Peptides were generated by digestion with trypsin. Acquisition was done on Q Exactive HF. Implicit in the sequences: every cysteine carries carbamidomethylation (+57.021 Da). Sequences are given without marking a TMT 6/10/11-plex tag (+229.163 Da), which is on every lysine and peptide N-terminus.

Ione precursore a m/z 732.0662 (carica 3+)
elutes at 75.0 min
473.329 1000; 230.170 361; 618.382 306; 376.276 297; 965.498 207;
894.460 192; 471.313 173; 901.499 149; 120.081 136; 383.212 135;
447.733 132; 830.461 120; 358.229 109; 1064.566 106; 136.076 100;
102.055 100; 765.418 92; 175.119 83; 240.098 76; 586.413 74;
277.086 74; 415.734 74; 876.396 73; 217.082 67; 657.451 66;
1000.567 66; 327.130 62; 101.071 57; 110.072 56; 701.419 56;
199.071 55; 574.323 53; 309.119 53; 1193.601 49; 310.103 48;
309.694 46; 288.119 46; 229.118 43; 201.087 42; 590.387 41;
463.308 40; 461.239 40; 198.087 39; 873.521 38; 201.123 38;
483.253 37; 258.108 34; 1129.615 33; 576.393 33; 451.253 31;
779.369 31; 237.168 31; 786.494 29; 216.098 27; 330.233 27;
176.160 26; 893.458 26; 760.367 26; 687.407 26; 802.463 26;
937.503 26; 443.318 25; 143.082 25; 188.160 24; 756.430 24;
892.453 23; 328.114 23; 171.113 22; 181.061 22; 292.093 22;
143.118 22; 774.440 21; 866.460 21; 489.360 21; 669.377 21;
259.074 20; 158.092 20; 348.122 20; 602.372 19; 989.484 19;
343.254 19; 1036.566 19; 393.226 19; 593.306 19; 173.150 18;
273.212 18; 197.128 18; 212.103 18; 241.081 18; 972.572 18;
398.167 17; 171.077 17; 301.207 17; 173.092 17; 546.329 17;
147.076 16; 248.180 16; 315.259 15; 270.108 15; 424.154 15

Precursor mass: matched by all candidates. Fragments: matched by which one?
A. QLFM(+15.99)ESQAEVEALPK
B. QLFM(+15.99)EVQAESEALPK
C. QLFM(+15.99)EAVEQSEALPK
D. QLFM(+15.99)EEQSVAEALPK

C, which is QLFM(+15.99)EAVEQSEALPK. Match counts for b and y ions: 11 for A, 12 for B, 15 for C and 11 for D.

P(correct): 99%
Ion assignments: 101.071 imm. Q, 102.055 imm. E, 120.081 imm. F, 143.118 AV-28 internal, 171.113 AV internal, 173.092 EA-28 internal, 198.087 QS-18 internal, 199.071 SE-18 internal, 201.087 EA internal, 201.123 VE-28 internal, 216.098 QS internal, 217.082 SE internal, 229.118 VE internal, 230.170 tag ion, 237.168 y(2)^2, 240.098 EQ-18 internal, 258.108 EQ internal, 259.074 M(+15.99)E-18 internal, 270.108 SEA-18 internal, 277.086 M(+15.99)E internal, 288.119 SEA internal, 330.233 a(1), 348.122 M(+15.99)EA internal, 358.229 b(1), 376.276 y(1), 424.154 FM(+15.99)E internal, 443.318 a(2), 471.313 b(2), 473.329 y(2), 586.413 y(3), 590.387 a(3), 618.382 b(3), 657.451 y(4), 701.419 b(4)-64, 765.418 b(4), 786.494 y(5), 830.461 b(5)-64, 866.460 a(5), 873.521 y(6), 894.460 b(5), 901.499 b(6)-64, 937.503 a(6), 965.498 b(6), 1000.567 b(7)-64, 1036.566 a(7), 1064.566 b(7), 1129.615 b(8)-64, 1193.601 b(8)